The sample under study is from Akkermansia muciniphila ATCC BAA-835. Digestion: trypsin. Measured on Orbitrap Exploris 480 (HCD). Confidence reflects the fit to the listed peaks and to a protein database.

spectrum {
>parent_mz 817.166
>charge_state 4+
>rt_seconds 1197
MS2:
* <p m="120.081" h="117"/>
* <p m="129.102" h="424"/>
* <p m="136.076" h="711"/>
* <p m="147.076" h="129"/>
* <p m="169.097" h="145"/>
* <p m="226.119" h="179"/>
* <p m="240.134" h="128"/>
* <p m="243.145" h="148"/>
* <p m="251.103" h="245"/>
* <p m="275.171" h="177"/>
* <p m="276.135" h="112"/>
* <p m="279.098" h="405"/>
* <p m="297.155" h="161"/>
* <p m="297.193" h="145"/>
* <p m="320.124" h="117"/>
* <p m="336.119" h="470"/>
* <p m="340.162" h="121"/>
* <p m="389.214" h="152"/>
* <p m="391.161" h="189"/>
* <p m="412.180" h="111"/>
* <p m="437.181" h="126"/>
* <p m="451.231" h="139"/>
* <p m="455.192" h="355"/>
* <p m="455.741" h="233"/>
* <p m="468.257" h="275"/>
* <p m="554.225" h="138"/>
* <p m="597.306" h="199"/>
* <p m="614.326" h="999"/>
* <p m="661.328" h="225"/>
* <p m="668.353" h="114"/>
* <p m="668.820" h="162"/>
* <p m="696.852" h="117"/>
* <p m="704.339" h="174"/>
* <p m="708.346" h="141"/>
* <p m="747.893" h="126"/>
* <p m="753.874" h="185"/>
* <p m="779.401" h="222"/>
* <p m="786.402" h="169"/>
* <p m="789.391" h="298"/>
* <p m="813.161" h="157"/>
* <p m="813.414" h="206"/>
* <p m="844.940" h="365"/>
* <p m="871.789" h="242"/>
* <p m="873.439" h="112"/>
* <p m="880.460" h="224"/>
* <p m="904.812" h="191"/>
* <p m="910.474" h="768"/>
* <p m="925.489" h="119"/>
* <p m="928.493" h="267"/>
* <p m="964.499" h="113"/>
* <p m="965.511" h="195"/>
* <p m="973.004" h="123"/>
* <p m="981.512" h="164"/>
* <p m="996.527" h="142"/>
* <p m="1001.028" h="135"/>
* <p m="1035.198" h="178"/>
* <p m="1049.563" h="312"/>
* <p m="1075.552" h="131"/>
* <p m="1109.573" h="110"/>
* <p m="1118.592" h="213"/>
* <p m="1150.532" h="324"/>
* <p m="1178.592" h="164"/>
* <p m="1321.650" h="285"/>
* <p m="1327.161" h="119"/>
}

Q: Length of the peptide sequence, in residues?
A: Residue count: 31.

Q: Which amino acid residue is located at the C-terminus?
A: Glutamine, symbol Q.

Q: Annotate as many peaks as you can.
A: 147.076 = y(1) | 275.171 = y(2) | 389.214 = y(3) | 614.326 = y(5) | 813.414 = y(7) | 910.474 = y(8) | 455.741 = y(8)^2+ | 981.512 = y(9) | 1109.573 = y(10) | 1321.650 = y(12) | 661.328 = y(12)^2+ | 696.852 = y(13)^2+ | 844.940 = y(16)^2+ | 880.460 = y(17)^2+ | 965.511 = y(19)^2+ | 1001.028 = y(20)^2+ | 1049.563 = y(21)^2+ | 871.789 = y(25)^3+ | 904.812 = y(26)^3+ | 928.493 = y(27)^3+ | 996.527 = y(29)^3+ | 279.098 = b(2) | 336.119 = b(3) | 554.225 = b(5) | 668.820 = b(12)^2+ | 704.339 = b(13)^2+ | 753.874 = b(14)^2+ | 789.391 = b(15)^2+ | 873.439 = b(17)^2+ | 973.004 = b(19)^2+ | 1178.592 = b(23)^2+ | 1150.532 = b(10)-H2O | 251.103 = a(2) | 169.097 = int. PA | 226.119 = int. QP | 240.134 = int. PAA | 243.145 = int. NK | 276.135 = int. GFA | 297.155 = int. QAP | 297.193 = int. PAK | 320.124 = int. DGF | 340.162 = int. PQN | 391.161 = int. DGFA | 412.180 = int. APDQ | 468.257 = int. PQNK | 120.081 = F immonium | 136.076 = Y immonium

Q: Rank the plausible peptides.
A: {"YDGFAVSYKHPAAVAPAKAPDQAPAQPQNKQ": 0.99}

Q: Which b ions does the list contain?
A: b2, b3, b5, b12, b13, b14, b15, b17, b19 and b23.

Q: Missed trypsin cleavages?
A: 3 found, after K9, K18 and K30.

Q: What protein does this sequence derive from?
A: Tetratricopeptide repeat protein (Amuc_0543, B2UP11), residues 310 to 340.